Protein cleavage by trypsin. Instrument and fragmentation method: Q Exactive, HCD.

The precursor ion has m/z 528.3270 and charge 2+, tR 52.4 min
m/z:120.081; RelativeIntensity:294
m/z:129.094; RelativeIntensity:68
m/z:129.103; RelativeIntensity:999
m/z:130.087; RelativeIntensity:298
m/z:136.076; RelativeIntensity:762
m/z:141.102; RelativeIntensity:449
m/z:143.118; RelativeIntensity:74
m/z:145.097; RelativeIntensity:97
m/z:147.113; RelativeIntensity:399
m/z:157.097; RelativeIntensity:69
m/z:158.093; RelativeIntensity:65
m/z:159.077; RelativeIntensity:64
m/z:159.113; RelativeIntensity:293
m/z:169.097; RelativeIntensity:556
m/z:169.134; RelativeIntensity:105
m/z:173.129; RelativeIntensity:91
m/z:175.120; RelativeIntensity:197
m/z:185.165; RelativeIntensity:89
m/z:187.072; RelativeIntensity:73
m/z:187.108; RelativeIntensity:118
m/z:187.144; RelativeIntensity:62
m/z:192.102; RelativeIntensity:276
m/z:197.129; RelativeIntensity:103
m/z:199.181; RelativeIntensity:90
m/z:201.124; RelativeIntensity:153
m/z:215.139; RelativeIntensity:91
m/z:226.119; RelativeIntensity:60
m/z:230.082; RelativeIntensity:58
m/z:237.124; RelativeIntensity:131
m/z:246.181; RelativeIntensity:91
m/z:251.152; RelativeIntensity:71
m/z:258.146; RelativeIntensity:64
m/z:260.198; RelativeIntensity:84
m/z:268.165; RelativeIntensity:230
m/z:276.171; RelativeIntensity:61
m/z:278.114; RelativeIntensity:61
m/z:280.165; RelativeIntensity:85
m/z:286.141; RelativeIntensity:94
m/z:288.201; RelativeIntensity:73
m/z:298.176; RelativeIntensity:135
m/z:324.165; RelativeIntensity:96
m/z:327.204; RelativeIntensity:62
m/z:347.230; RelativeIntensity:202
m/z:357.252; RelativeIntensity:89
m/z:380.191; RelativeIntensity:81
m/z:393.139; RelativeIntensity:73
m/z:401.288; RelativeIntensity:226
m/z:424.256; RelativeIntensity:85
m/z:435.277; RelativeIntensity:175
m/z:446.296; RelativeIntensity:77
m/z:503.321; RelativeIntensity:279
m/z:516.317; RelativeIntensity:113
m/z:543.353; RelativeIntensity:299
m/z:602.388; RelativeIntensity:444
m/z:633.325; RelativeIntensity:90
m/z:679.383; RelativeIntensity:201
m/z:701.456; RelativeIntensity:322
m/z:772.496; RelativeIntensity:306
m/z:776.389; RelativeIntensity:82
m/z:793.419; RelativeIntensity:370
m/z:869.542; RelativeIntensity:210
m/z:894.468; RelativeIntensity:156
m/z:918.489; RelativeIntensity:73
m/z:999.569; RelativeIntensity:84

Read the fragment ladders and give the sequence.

Given a precursor m/z of 528.3270 and a charge of 2+, the neutral mass equals 1054.639 Da.

y ions read from the C-terminal end; the starting point is water plus a proton (19.018):
y1 147.113: +128.095 = K
y2 260.198: +113.085 = L/I
y3 347.230: +87.032 = S
y4 446.296: +99.066 = V
y5 503.321: +57.025 = G
y6 602.388: +99.067 = V
y7 701.456: +99.068 = V
y8 772.496: +71.040 = A
y9 869.542: +97.046 = P
From the last y ion up to MH+: 186.10 = a gap that fits S + V (order open)

Together the steps give {186.10}PAVVGVSLK, with each open stretch written as its mass. Mass does not tell L from I, so L stands for either.

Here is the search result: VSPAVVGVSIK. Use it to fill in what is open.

The gap of 186.10 is VS, calculated 186.100.
The peptide's calculated mass is 1054.639 Da.

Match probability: 0.99
Assigned peaks: 147.11 y1 | 260.20 y2 | 347.23 y3 | 446.30 y4 | 503.32 y5 | 602.39 y6 | 701.46 y7 | 772.50 y8 | 869.54 y9 | 435.28 y9++ | 187.11 b2 | 129.10 y1-H2O | 130.09 y1-NH3 | 169.10 b2-H2O | 159.11 a2 | 268.17 internal-PAV | 327.20 internal-AVVG | 424.26 internal-PAVVG